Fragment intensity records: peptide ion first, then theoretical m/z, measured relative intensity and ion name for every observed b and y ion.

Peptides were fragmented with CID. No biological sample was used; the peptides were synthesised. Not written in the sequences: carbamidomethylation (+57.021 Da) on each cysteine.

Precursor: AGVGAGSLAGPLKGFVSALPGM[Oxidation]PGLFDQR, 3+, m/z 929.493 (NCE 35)
<peaks>
  1653.932[100] <b19>
  1540.848[20] <b18>
  1404.694[10] <y13>
  1382.779[20] <b16>
  1317.662[10] <y12>
  1306.681[10] <b28^2+>
  1246.625[70] <y11>
  1242.651[30] <b27^2+>
  1216.144[20] <y24^2+>
  1187.633[10] <y23^2+>
  1185.138[50] <b26^2+>
  1136.642[50] <b14>
  1133.541[1000] <y10>
  1111.604[70] <b25^2+>
  1087.575[40] <y21^2+>
  1079.621[20] <b13>
  1052.056[40] <y20^2+>
  1036.488[30] <y9>
  1023.546[20] <y19^2+>
  979.467[180] <y8>
  978.025[240] <b22^2+>
  951.526[20] <b12>
  904.507[30] <b21^2+>
  875.996[40] <b20^2+>
  854.430[10] <y16^2+>
  832.431[370] <y7>
  827.470[490] <b19^2+>
  770.928[180] <b18^2+>
  752.385[30] <y14^2+>
  741.389[20] <b10>
  735.378[50] <y6>
  691.893[40] <b16^2+>
  684.367[40] <b9>
  678.357[20] <y5>
  642.359[20] <b15^2+>
  623.816[70] <y11^2+>
  613.330[20] <b8>
  568.825[60] <b14^2+>
  567.274[310] <y10^2+>
  565.273[30] <y4>
  303.178[40] <y2>
</peaks>

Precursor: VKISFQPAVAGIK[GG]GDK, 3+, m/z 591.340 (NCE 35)
<peaks>
  1211.715[20] <b12>
  1098.631[40] <b11>
  1069.600[170] <y10>
  1041.609[60] <b10>
  972.547[50] <y9>
  970.572[180] <b9>
  901.510[340] <y8>
  871.504[310] <b8>
  836.973[40] <y15^2+>
  813.454[220] <b15^2+>
  802.442[970] <y7>
  800.466[20] <b7>
  772.925[910] <y14^2+>
  755.941[60] <b14^2+>
  731.405[1000] <y6>
  727.430[250] <b13^2+>
  716.383[270] <y13^2+>
  703.414[340] <b6>
  674.383[220] <y5>
  672.867[70] <y12^2+>
  606.361[60] <b12^2+>
  599.333[40] <y11^2+>
  575.355[110] <b5>
  561.299[350] <y4>
  549.819[80] <b11^2+>
  535.304[690] <y10^2+>
  521.308[160] <b10^2+>
  486.777[110] <y9^2+>
  485.790[280] <b9^2+>
  451.259[120] <y8^2+>
  436.255[250] <b8^2+>
  428.287[90] <b4>
  401.725[390] <y7^2+>
  400.737[80] <b7^2+>
  366.206[130] <y6^2+>
  352.211[40] <b6^2+>
  341.255[80] <b3>
  337.695[60] <y5^2+>
  319.161[280] <y3>
  262.140[40] <y2>
  228.171[180] <b2>
</peaks>

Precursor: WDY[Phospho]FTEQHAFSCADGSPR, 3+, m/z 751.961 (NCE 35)
<peaks>
  1709.734[10] <y15>
  1652.588[30] <b12>
  1492.557[30] <b11>
  1405.525[60] <b10>
  1332.575[40] <y12>
  1258.456[100] <b9>
  1204.516[100] <y11>
  1187.419[70] <b8>
  1067.458[370] <y10>
  1050.360[190] <b7>
  1040.383[150] <b17^2+>
  1034.399[980] <y17^2+>
  996.420[1000] <y9>
  991.856[220] <b16^2+>
  976.885[860] <y16^2+>
  948.340[220] <b15^2+>
  922.302[130] <b6>
  919.829[490] <b14^2+>
  862.316[150] <b13^2+>
  855.370[760] <y15^2+>
  849.352[880] <y8>
  826.797[130] <b12^2+>
  793.259[210] <b5>
  781.836[470] <y14^2+>
  762.320[210] <y7>
  746.782[10] <b11^2+>
  731.312[900] <y13^2+>
  703.266[760] <b10^2+>
  692.212[280] <b4>
  666.791[880] <y12^2+>
  629.732[430] <b9^2+>
  602.762[350] <y11^2+>
  602.289[630] <y6>
  594.213[380] <b8^2+>
  545.143[200] <b3>
  534.232[150] <y10^2+>
  531.252[440] <y5>
  425.180[190] <y8^2+>
  416.225[680] <y4>
  381.664[70] <y7^2+>
  359.204[290] <y3>
  302.114[120] <b2>
  301.648[50] <y6^2+>
  272.172[110] <y2>
  266.130[20] <y5^2+>
</peaks>

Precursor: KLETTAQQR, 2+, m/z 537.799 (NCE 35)
<peaks>
  946.495[776] <y8>
  900.479[53] <b8>
  833.411[1000] <y7>
  772.420[26] <b7>
  704.369[540] <y6>
  644.361[66] <b6>
  603.321[329] <y5>
  573.324[53] <b5>
  502.273[342] <y4>
  473.751[66] <y8^2+>
  472.277[53] <b4>
  450.743[13] <b8^2+>
  431.236[118] <y3>
  371.229[132] <b3>
  303.178[66] <y2>
  242.186[105] <b2>
  175.119[39] <y1>
</peaks>

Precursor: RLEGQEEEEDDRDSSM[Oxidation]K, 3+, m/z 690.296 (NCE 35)
<peaks>
  1330.539[210] <b11>
  1227.479[10] <y10>
  1215.512[460] <b10>
  1100.485[90] <b9>
  1098.437[30] <y9>
  971.443[420] <b8>
  969.394[40] <y8>
  961.887[600] <b16^2+>
  956.889[40] <y16^2+>
  900.347[30] <y15^2+>
  888.369[370] <b15^2+>
  854.367[60] <y7>
  844.853[210] <b14^2+>
  842.400[290] <b7>
  835.826[230] <y14^2+>
  801.337[1000] <b13^2+>
  743.824[80] <b12^2+>
  739.340[10] <y6>
  713.358[230] <b6>
  678.765[260] <y11^2+>
  665.773[10] <b11^2+>
  614.243[110] <y10^2+>
  608.260[10] <b10^2+>
  584.315[120] <b5>
  583.239[40] <y5>
  550.746[10] <b9^2+>
  549.722[140] <y9^2+>
  486.225[20] <b8^2+>
  485.201[100] <y8^2+>
  468.212[290] <y4>
  456.257[30] <b4>
  427.687[320] <y7^2+>
  421.704[10] <b7^2+>
  399.235[150] <b3>
  381.180[40] <y3>
  370.174[210] <y6^2+>
  294.148[30] <y2>
  270.192[30] <b2>
</peaks>

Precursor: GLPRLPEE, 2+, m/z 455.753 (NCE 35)
<peaks>
  763.446[40] <b7>
  740.394[240] <y6>
  537.351[50] <b5>
  487.240[10] <y4>
  424.267[10] <b4>
  382.227[10] <b7^2+>
  374.156[50] <y3>
  370.701[1000] <y6^2+>
  171.113[50] <b2>
  148.060[10] <y1>
</peaks>

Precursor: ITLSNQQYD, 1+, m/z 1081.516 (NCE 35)
<peaks>
  968.432[140] <y8>
  948.479[1000] <b8>
  867.384[630] <y7>
  785.415[750] <b7>
  754.300[230] <y6>
  667.268[120] <y5>
  657.357[310] <b6>
  553.225[70] <y4>
  425.167[90] <y3>
  415.255[20] <b4>
</peaks>

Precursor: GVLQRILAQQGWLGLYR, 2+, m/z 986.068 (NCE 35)
<peaks>
  1815.039[214] <y15>
  1797.017[476] <b16>
  1633.954[143] <b15>
  1520.870[143] <b14>
  1463.848[381] <b13>
  1417.795[905] <y12>
  1350.764[357] <b12>
  1304.711[881] <y11>
  1191.627[1000] <y10>
  1164.685[310] <b11>
  1120.590[476] <y9>
  1107.663[428] <b10>
  992.531[238] <y8>
  979.605[262] <b9>
  957.557[143] <y16^2+>
  908.023[167] <y15^2+>
  899.012[95] <b16^2+>
  864.473[619] <y7>
  851.546[786] <b8>
  817.480[95] <b15^2+>
  807.451[262] <y6>
  787.452[238] <y13^2+>
  780.509[500] <b7>
  760.938[143] <b14^2+>
  732.428[119] <b13^2+>
  709.401[48] <y12^2+>
  675.886[95] <b12^2+>
  667.425[143] <b6>
  652.859[48] <y11^2+>
  621.372[262] <y5>
  596.317[48] <y10^2+>
  582.846[48] <b11^2+>
  560.799[48] <y9^2+>
  554.341[333] <b5>
  508.288[286] <y4>
  490.306[48] <b9^2+>
  451.266[48] <y3>
  398.240[48] <b4>
  338.182[71] <y2>
</peaks>